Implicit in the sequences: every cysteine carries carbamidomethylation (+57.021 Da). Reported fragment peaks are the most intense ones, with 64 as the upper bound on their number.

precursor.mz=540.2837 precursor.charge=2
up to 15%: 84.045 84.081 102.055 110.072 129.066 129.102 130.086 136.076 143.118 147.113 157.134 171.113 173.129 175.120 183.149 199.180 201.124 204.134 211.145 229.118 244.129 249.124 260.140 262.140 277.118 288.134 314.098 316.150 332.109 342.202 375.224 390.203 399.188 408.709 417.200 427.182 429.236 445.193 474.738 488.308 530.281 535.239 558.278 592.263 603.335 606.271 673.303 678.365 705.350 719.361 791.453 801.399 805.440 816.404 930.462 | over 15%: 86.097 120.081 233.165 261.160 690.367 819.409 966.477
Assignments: 84.045 [immonium E-H2O], 84.081 [immonium K-NH3], 86.097 [immonium L/I], 102.055 [immonium E], 120.081 [immonium F], 129.102 [y1-H2O], 130.086 [y1-NH3], 147.113 [y1], 201.124 [int DL-CO], 229.118 [int DL], 233.165 [a2], 244.129 [y2-H2O], 249.124 [int FE-CO], 261.160 [b2], 262.140 [y2], 277.118 [int FE], 314.098 [int ESD-H2O], 316.150 [int SDL], 332.109 [int ESD], 342.202 [int DLL], 375.224 [y3], 390.203 [b3], 429.236 [int SDLL], 445.193 [int ESDL], 474.738 [y8-H2O++], 488.308 [y4], 592.263 [b5], 603.335 [y5], 690.367 [y6], 705.350 [b6], 801.399 [y7-H2O], 819.409 [y7], 966.477 [y8]
Matches:
#1 LFESDLLDK [99%]
PTMs: none; Calculated mass: 1078.5546 Da; Error: -1.7 ppm; Matched intensity: 89%; Bond coverage: 8 of 8; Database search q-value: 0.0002; Observed mass: 1078.553 Da; Order not shown by the fragments: none

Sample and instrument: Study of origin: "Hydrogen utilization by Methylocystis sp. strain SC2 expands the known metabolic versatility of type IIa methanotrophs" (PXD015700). Taxon: Methylocystis hydrogenophila. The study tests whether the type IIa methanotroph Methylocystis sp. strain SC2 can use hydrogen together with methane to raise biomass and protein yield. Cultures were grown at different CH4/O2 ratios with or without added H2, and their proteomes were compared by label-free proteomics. Sample conditions: strain: SC2; material: cells. Digested with trypsin. The instrument used was Q Exactive.